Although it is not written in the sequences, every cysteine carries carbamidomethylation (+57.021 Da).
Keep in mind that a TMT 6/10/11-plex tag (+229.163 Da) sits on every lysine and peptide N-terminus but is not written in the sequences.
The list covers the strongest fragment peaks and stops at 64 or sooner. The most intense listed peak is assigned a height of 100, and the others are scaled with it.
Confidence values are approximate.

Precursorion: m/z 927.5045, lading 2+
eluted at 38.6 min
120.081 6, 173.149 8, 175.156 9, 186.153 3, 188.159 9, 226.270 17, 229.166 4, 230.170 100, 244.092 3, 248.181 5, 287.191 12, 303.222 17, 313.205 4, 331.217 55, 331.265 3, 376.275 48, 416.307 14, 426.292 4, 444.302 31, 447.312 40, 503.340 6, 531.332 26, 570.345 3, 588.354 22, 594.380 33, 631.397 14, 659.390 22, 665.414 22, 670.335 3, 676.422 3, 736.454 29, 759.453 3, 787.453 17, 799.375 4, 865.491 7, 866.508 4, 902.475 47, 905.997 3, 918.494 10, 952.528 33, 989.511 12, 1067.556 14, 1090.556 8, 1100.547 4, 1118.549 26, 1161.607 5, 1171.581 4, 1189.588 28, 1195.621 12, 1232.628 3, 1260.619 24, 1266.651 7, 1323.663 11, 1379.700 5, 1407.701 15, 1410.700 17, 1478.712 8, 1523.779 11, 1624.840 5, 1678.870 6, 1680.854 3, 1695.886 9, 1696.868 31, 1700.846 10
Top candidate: TLSGAQDSEAAFAK [0.99]
Modifications: only the fixed ones
Molecular formula: C75[13C]8H134N18[15N]2O27
Calculated mass: 1852.9936 Da
Precursor mass error: +0.4 ppm
Matched intensity: 83%
Cleavages seen: 13 of 13
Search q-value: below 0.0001
Protein's organism: Homo sapiens
Measured neutral mass: 1852.994 Da
Peak labels: 230.170 = tag ion; 331.217 = b1; 376.275 = y1; 902.475 = b7; 447.312 = y2; 952.528 = y7; 594.380 = y3; 444.302 = b2; 736.454 = y5; 1189.588 = b10; 1118.549 = b9; 531.332 = b3; 1260.619 = b11; 665.414 = y4; 588.354 = b4; 659.390 = b5; 787.453 = b6; 303.222 = a1; 1410.700 = y12; 1407.701 = b12; 416.307 = a2; 1067.556 = y8; 631.397 = a5; 1195.621 = y9; 989.511 = b8; 1523.779 = y13; 1323.663 = y11; 918.494 = p-H2O 2+; 1090.556 = a9; 865.491 = y6; 1266.651 = y10; 503.340 = a3; 120.081 = immonium F; 1379.700 = a12; 426.292 = b2-H2O; 1171.581 = b10-H2O; 1100.547 = b9-H2O; 759.453 = a6; 570.345 = b4-H2O; 1232.628 = a11; 244.092 = internal-QD

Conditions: organism=Homo sapiens. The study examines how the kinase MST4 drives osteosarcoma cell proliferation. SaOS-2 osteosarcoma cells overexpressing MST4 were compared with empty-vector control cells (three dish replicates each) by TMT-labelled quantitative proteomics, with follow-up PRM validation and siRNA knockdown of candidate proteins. Conditions of this sample: strain: SaOS-2; material: osteosarcoma cells; tmt mix: MST4 overexpression and empty vector control, three replicates each. Enzyme used for proteolysis: trypsin. MS/MS on Orbitrap Fusion, fragmentation by HCD.